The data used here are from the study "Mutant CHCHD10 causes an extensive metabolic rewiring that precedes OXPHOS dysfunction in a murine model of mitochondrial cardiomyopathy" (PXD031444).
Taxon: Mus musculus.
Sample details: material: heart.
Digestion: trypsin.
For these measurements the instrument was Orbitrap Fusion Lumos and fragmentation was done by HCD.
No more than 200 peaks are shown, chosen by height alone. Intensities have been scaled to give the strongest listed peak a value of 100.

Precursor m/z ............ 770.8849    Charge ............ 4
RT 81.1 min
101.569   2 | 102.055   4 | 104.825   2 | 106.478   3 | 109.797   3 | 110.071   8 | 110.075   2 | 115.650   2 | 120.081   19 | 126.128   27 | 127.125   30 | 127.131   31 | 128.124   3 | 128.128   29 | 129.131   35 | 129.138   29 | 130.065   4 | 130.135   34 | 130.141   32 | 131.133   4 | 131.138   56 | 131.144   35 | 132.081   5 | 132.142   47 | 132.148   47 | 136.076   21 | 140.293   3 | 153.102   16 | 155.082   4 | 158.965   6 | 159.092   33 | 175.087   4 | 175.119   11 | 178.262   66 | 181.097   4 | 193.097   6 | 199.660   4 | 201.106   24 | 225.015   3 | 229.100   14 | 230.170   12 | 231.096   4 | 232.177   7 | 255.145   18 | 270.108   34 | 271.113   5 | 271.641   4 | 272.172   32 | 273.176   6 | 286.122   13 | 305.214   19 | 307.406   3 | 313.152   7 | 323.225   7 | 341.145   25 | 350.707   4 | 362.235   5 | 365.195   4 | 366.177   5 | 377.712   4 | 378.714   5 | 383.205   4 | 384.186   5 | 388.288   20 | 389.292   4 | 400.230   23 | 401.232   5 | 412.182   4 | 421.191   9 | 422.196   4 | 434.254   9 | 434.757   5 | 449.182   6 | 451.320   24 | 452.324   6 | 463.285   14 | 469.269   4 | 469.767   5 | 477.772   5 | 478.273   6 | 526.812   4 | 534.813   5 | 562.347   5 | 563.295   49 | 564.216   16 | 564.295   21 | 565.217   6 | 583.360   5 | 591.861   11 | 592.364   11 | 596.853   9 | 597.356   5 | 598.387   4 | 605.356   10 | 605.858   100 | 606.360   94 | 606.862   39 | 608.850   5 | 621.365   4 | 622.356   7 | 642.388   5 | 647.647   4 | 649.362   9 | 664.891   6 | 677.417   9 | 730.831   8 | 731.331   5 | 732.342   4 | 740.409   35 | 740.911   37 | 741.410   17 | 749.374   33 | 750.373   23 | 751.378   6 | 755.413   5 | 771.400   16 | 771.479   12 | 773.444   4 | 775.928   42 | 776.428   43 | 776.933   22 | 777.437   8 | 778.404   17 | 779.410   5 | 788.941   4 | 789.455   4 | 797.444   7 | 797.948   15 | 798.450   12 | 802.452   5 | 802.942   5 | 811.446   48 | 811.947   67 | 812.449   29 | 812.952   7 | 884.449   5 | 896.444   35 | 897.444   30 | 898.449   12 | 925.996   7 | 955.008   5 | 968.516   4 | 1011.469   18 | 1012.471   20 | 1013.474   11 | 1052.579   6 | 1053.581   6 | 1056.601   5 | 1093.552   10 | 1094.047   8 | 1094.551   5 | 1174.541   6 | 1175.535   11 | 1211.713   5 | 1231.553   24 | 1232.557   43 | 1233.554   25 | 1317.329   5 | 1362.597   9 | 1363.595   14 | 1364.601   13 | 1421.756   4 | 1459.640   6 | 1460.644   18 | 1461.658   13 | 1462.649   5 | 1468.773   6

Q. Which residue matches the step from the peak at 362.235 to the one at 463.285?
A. With a residue mass of 101.048, threonine (T) matches the gap of 101.050.

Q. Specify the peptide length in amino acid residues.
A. The peptide has 21 residues.

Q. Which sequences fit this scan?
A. [+304.2071]-GTWEK[+304.2071]PGDAAPMGYDFWYQPR, probability 99%

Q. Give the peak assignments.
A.
102.055	E immonium
120.081	F immonium
126.128	tag reporter
127.125	tag reporter
127.131	tag reporter
128.124	tag reporter
128.128	tag reporter
129.131	tag reporter
129.138	tag reporter
130.135	tag reporter
130.141	tag reporter
131.133	tag reporter
131.138	tag reporter
131.144	tag reporter
132.142	tag reporter
132.148	tag reporter
136.076	Y immonium
155.082	internal-PG
159.092	W immonium
175.119	y1
201.106	internal-PM-CO
229.100	internal-PM
255.145	y2-NH3
270.108	internal-PGD
271.113	internal-PGD 13C
272.172	y2
273.176	y2 13C
286.122	internal-PMG
305.214	whole tag
341.145	internal-PGDA
362.235	b1
383.205	y3-NH3
400.230	y3
401.232	y3 13C
412.182	internal-PGDAA
449.182	internal-DFW
463.285	b2
563.295	y4
564.216	internal-PMGYD
564.295	y4 13C
565.217	internal-PMGYD 13C
596.853	b5-H2O(2+)
597.356	b5-H2O(2+) 13C
605.858	b5(2+)
606.360	b5(2+) 13C
606.862	b5(2+) 13C2
621.365	a3
649.362	b3
740.409	b8(2+)
740.911	b8(2+) 13C
741.410	b8(2+) 13C2
749.374	y5
750.373	y5 13C
751.378	y5 13C2
775.928	b9(2+)
776.428	b9(2+) 13C
776.933	b9(2+) 13C2
777.437	b9(2+) 13C3
778.404	b4
779.410	b4 13C
811.446	b10(2+)
811.947	b10(2+) 13C
812.449	b10(2+) 13C2
812.952	b10(2+) 13C3
896.444	y6
897.444	y6 13C
898.449	y6 13C2
1011.469	y7
1012.471	y7 13C
1013.474	y7 13C2
1174.541	y8
1231.553	y9
1362.597	y10
1363.595	y10 13C
1364.601	y10 13C2
1459.640	y11

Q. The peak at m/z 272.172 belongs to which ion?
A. Identity of m/z 272.172: y2 - the last 2 residues (PR), charge 1+.

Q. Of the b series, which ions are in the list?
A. b1, b2, b3, b4, b5, b8, b9 and b10.

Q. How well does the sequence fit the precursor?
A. Calculated m/z: 770.8860; error: -1.4 ppm.

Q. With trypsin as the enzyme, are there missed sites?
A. None were missed.